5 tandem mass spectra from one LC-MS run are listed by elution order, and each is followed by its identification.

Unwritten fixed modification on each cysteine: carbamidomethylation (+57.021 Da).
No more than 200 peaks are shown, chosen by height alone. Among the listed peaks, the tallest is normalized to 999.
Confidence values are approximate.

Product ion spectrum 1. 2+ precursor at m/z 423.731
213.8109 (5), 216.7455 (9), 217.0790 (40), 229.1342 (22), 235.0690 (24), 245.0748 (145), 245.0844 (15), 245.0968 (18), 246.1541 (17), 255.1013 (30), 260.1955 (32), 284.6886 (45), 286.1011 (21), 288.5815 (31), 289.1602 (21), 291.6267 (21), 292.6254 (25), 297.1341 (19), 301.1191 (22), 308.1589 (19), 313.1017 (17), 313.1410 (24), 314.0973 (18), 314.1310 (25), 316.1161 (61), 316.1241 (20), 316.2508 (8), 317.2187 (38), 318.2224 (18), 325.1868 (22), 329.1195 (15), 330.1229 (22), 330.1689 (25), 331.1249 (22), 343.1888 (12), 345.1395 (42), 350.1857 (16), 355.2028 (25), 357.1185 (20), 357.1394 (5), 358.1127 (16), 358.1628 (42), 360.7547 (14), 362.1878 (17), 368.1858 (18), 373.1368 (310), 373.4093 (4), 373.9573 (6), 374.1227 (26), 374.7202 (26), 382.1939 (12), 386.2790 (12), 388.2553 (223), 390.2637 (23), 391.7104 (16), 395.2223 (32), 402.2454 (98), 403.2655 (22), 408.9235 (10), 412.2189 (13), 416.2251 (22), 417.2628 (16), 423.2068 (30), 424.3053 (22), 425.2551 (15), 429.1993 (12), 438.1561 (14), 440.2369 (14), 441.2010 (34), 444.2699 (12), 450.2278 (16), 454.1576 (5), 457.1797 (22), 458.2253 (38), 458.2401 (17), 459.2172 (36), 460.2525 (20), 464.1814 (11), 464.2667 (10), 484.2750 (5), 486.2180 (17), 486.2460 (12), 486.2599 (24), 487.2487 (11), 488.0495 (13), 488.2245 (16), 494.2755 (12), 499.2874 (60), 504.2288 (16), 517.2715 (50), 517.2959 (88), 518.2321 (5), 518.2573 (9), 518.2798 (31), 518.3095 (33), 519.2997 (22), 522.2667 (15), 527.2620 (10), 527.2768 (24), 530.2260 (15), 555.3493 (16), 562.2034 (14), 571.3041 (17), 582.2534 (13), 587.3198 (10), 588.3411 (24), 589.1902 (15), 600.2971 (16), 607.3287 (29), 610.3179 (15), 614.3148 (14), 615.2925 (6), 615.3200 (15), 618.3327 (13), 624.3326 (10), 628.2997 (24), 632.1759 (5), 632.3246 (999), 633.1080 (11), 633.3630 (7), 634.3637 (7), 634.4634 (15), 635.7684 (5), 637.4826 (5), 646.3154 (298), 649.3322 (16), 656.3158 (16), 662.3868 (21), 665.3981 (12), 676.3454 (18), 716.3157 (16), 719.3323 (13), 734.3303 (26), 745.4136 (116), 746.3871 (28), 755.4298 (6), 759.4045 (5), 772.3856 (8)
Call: TIDEAGLK (very strong)
Annotated peaks:
260.1955	y2
317.2187	y3
388.2553	y4
517.2959	y5
632.3246	y6
745.4136	y7
330.1689	b3
459.2172	b4
499.2874	y5-H2O
614.3148	y6-H2O
615.2925	y6-NH3
308.1589	y6-NH3²⁺
441.2010	b4-H2O
316.1161	int. DEA
358.1628	int. IDE
373.1368	int. DEAG
429.1993	int. IDEA
318.2224	y3 13C

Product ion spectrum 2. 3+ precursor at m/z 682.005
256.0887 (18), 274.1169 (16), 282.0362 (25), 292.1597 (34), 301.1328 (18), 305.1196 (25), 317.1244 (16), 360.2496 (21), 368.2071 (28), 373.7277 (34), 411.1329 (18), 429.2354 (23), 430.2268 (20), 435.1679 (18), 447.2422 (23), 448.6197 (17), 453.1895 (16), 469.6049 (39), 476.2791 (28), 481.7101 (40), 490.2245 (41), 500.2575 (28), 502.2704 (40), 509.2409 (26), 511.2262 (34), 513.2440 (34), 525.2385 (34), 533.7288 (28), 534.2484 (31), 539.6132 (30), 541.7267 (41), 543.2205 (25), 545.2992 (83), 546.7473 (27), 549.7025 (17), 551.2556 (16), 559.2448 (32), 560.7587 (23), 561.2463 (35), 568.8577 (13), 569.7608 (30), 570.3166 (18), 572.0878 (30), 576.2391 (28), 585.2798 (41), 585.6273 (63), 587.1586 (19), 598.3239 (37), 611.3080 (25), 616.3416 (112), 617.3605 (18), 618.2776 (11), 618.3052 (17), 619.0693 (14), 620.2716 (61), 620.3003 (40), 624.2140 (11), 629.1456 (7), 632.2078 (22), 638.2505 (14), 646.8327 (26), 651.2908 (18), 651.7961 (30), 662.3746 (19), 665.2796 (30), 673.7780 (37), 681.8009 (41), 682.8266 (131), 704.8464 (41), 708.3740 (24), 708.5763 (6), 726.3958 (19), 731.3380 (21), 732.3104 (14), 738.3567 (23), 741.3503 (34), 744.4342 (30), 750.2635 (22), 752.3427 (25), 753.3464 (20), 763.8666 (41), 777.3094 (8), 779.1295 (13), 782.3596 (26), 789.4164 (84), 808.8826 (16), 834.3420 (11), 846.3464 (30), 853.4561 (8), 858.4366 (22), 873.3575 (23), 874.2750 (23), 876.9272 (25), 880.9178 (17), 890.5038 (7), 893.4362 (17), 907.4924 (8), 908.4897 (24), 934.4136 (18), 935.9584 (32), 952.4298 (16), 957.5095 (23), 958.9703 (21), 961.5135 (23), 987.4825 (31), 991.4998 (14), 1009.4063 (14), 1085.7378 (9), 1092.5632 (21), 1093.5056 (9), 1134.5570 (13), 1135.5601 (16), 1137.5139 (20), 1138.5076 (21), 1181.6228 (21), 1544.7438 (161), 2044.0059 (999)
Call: KYHAHDEANAYKAGEAIR (very strong)
Annotated peaks:
545.2992	y5
616.3416	y6
744.4342	y7
907.4924	y8
1092.5632	y10
646.8327	y12²⁺
1544.7438	y14
876.9272	y16²⁺
292.1597	b2
500.2575	b4
752.3427	b6
952.4298	b8
533.7288	b9²⁺
1137.5139	b10
598.3239	y6-H2O
961.5135	y9-NH3
763.8666	y14-H2O²⁺
620.3003	b5-NH3
934.4136	b8-H2O
741.3503	b13-H2O²⁺
2044.0059	precursor
753.3464	b6 13C
1138.5076	b10 13C

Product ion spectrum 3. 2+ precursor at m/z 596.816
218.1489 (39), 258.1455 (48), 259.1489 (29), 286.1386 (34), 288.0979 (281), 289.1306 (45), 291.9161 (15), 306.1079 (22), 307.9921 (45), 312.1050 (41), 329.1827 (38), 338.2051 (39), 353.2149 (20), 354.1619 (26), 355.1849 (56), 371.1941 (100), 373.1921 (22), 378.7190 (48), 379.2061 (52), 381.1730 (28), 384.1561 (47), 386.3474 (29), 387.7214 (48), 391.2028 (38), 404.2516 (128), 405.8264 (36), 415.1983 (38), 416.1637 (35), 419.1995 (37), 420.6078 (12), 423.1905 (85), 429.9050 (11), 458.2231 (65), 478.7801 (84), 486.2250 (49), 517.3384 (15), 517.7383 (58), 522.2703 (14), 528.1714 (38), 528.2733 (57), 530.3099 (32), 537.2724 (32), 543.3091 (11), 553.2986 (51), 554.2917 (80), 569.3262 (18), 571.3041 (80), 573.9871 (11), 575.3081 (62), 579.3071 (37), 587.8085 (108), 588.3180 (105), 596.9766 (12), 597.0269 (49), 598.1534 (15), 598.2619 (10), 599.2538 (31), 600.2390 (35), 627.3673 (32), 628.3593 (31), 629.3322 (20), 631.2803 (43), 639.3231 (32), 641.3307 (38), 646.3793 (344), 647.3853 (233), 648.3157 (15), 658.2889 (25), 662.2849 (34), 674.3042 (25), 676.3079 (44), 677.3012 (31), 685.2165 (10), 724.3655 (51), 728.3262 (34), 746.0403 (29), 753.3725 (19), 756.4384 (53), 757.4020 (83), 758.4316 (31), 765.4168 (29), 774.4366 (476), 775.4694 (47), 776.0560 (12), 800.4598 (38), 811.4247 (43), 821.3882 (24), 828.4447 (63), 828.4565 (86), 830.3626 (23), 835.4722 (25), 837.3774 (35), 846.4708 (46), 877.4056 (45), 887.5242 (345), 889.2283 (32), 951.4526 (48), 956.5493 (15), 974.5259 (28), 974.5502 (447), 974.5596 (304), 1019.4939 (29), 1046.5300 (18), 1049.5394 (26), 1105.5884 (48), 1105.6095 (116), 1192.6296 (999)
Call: SMSLQELKEK (very strong)
Annotated peaks:
404.2516	y3
517.3384	y4
646.3793	y5
774.4366	y6
387.7214	y6²⁺
887.5242	y7
974.5502	y8
1105.5884	y9
553.2986	y9²⁺
306.1079	b3
419.1995	b4
676.3079	b6
1046.5300	b9
258.1455	y2-H2O
628.3593	y5-H2O
756.4384	y6-H2O
757.4020	y6-NH3
378.7190	y6-H2O²⁺
379.2061	y6-NH3²⁺
956.5493	y8-H2O
478.7801	y8-H2O²⁺
288.0979	b3-H2O
658.2889	b6-H2O
391.2028	a4
587.8085	precursor-H2O²⁺
1192.6296	precursor
329.1827	int. SLQ
371.1941	int. LQE
458.2231	int. SLQE
647.3853	y5 13C

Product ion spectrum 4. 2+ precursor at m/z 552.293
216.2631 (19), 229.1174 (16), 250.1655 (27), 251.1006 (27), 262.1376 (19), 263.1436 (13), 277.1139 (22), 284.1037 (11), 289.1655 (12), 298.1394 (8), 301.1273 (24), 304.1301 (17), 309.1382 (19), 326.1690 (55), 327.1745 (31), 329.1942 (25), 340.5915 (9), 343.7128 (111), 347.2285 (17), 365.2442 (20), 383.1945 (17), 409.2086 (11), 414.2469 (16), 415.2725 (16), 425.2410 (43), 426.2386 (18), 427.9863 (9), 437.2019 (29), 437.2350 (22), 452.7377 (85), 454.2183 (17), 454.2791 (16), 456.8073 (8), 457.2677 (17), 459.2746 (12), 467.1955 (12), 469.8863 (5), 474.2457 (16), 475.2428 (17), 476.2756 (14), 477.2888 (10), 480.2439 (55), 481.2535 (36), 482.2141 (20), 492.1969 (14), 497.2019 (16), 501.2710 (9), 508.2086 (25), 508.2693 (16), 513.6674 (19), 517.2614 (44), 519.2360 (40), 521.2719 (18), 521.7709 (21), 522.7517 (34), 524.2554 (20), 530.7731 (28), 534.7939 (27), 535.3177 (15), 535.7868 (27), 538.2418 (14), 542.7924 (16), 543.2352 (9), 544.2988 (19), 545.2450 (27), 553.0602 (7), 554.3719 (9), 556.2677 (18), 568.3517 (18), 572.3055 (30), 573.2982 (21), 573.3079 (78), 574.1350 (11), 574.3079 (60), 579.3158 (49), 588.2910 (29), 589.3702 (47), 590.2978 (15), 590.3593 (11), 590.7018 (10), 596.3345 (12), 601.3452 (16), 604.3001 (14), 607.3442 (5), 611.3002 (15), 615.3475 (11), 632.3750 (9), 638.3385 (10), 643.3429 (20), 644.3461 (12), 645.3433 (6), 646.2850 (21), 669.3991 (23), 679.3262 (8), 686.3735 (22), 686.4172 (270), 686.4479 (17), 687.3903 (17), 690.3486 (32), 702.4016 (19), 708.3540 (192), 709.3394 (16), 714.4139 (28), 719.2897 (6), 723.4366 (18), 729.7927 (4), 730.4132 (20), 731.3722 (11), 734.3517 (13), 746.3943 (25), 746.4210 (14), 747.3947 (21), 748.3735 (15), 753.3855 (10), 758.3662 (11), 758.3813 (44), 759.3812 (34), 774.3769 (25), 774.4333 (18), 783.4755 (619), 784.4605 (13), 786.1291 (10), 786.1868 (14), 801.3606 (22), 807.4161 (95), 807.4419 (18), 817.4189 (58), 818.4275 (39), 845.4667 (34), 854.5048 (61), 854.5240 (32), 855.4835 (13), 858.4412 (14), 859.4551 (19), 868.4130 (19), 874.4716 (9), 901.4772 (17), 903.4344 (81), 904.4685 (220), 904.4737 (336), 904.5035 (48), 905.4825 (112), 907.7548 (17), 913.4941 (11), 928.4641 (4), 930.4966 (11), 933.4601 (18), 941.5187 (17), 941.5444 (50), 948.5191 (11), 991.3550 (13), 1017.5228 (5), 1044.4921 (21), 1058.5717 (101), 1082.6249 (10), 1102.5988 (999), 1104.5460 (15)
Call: AQPVEVFADK (very strong)
Annotated peaks:
262.1376	y2
480.2439	y4
579.3158	y5
708.3540	y6
807.4161	y7
904.4737	y8
452.7377	y8²⁺
690.3486	y6-H2O
753.3855	b7-H2O
905.4825	y8 13C

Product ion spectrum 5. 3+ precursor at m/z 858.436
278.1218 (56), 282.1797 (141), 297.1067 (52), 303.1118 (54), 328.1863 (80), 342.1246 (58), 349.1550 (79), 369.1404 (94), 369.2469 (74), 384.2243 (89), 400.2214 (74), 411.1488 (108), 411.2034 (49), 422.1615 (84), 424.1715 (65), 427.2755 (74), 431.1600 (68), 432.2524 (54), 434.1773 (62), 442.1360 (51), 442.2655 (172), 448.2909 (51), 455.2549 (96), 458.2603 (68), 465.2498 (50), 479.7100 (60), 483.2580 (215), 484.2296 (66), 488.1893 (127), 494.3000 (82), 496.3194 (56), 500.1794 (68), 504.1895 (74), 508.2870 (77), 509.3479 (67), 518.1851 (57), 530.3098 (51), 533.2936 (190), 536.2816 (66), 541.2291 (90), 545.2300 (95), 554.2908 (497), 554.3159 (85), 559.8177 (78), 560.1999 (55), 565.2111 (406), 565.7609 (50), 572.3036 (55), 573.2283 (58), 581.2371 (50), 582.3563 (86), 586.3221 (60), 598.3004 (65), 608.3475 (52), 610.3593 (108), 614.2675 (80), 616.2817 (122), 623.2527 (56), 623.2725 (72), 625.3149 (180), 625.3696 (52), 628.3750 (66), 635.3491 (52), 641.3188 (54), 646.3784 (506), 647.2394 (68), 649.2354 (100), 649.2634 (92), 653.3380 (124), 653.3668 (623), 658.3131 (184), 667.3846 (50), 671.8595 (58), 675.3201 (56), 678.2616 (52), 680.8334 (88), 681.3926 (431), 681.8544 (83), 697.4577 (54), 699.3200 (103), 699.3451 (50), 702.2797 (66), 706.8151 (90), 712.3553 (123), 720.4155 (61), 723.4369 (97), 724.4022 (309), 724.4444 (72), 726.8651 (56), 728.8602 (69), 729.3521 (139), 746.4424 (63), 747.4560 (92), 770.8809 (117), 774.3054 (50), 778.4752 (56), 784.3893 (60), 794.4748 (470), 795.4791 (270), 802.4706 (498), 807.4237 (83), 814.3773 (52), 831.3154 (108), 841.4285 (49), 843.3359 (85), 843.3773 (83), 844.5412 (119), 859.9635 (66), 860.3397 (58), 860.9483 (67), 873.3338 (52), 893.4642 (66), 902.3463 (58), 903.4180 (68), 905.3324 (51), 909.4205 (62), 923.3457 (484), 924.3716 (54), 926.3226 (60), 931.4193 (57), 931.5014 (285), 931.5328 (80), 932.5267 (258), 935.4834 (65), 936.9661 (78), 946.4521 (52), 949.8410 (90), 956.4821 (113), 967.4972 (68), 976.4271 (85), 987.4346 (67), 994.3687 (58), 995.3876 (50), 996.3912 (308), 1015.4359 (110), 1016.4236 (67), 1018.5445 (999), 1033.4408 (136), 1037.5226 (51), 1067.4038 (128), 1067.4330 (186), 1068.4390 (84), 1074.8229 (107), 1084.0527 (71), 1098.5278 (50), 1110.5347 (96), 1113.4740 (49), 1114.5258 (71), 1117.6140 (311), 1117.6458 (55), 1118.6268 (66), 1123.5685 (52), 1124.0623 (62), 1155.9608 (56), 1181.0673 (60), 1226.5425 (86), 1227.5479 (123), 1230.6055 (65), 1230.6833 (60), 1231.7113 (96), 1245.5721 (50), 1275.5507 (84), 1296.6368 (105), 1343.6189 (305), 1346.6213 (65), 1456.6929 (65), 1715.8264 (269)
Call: LVDPESGYDGPGGVIVSEGVITDVAK (strong)
Annotated peaks:
432.2524	y4
533.2936	y5
646.3784	y6
802.4706	y8
931.5014	y9
1018.5445	y10
1117.6140	y11
1230.6833	y12
1123.5685	y23²⁺
1181.0673	y24²⁺
1230.6055	y25²⁺
328.1863	b3
554.2908	b5
641.3188	b6
976.4271	b9
1033.4408	b10
1343.6189	b14
1456.6929	b15
628.3750	y6-H2O
536.2816	b5-H2O
843.3773	b8-H2O
1015.4359	b10-H2O
1226.5425	b13-H2O
1118.6268	y11 13C
1124.0623	y23²⁺ 13C
1227.5479	b13-H2O 13C

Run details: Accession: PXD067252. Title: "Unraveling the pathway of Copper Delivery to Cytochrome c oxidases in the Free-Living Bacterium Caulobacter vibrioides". Organism of origin: Caulobacter vibrioides NA1000. The sample: strain: NA1000; material: whole cells. The peptides come from proteins digested with trypsin. Recorded on timsTOF Pro.